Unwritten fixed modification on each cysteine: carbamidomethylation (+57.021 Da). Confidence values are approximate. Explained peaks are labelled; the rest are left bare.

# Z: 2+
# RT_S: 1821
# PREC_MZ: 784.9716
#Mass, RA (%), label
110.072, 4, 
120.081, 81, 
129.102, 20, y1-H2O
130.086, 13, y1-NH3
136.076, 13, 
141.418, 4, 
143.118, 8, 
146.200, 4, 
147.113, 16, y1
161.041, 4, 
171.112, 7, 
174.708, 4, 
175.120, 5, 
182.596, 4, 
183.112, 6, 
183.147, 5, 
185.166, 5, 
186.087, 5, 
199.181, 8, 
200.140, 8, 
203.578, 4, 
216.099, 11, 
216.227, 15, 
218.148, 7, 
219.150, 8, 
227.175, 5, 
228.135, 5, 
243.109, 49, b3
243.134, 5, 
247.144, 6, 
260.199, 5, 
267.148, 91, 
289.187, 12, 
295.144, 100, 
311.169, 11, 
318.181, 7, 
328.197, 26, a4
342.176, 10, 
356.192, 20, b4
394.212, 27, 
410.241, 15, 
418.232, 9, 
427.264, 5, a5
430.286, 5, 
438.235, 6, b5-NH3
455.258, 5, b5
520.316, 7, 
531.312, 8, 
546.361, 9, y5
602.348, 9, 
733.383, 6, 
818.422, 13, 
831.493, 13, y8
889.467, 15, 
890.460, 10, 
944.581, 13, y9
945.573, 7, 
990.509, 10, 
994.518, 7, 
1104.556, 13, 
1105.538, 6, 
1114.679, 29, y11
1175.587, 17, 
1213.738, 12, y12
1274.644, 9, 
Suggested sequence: AGNIVGIIGIDSALKK
Conf.: fairly confident, 90%
PTMs: none; Precursor error: -0.7 ppm; Cleavages seen: 7 of 15; From protein: Elongation factor 2 (H312_02739, A0A059EXU3); Location: 460-475; Species: Anncaliia algerae; Measured neutral mass: 1567.929 Da

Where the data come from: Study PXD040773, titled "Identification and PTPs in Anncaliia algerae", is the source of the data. This one is from Anncaliia algerae. The sample: material: purified polar tubes from germinated spores; extract: total extract: 2.5% SDS with 100 mM DTT. For digestion, trypsin was used. MS/MS on Q Exactive HF, fragmentation by HCD.